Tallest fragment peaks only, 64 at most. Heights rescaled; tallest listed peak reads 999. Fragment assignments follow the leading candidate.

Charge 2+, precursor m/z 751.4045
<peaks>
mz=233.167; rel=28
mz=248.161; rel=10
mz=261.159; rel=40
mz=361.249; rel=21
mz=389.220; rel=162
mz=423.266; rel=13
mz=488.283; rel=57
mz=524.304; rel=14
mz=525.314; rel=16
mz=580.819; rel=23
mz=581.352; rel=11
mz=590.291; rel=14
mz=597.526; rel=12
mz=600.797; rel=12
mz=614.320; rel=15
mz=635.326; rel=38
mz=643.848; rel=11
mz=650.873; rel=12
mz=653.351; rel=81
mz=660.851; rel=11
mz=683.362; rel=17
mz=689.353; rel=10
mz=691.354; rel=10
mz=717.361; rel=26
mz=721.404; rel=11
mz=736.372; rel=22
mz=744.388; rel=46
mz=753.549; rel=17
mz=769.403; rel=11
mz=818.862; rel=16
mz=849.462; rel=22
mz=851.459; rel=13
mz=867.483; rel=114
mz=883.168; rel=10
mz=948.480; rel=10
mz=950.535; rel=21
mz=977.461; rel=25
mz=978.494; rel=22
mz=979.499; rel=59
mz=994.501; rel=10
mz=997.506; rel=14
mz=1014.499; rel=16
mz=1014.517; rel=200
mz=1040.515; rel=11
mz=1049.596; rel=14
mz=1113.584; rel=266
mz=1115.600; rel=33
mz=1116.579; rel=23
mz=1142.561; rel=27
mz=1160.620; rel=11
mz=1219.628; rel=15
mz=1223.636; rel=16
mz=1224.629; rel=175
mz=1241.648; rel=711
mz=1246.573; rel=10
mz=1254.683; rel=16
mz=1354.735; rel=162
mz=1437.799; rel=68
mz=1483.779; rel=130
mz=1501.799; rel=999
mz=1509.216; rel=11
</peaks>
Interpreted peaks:
248.161 → y2 +TK
361.249 → y3 +L
524.304 → y4 +Y
653.351 → y5 +E
867.483 → y6 +K[+86.0368]
1014.517 → y7 +M[+15.9949]
1113.584 → y8 +V
1241.648 → y9 +Q
1354.735 → y10 +I
261.159 → b2 +FI
389.220 → b3 +Q
488.283 → b4 +V
635.326 → b5 +M[+15.9949]
849.462 → b6 +K[+86.0368]
978.494 → b7 +E
997.506 → y7-NH3
1049.596 → y8-CH4SO
1223.636 → y9-H2O
1224.629 → y9-NH3
233.167 → a2
1501.799 → parent
Leading candidate: FIQVM[+15.9949]K[+86.0368]EYLTK
Confidence: good
Alternatives: -
Modifications: oxidation on M5 and hydroxyisobutyrylation on K6
Molecular formula: C70H112N14O20S
Calculated mass: 1500.7898 Da
Precursor error: +3.1 ppm
Explained intensity: 79%
Bond coverage: 9 of 10
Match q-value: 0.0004
Neutral mass: 1500.794 Da
Peptide ends: one end was not made by the enzyme

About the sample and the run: Sampled organism(s): Mus musculus. Sample details: material: kidney. Protease used: trypsin. For these measurements the instrument was timsTOF Pro. Peaks come from MaxQuant's processed lists, in which most multiply charged fragments are given as 1+.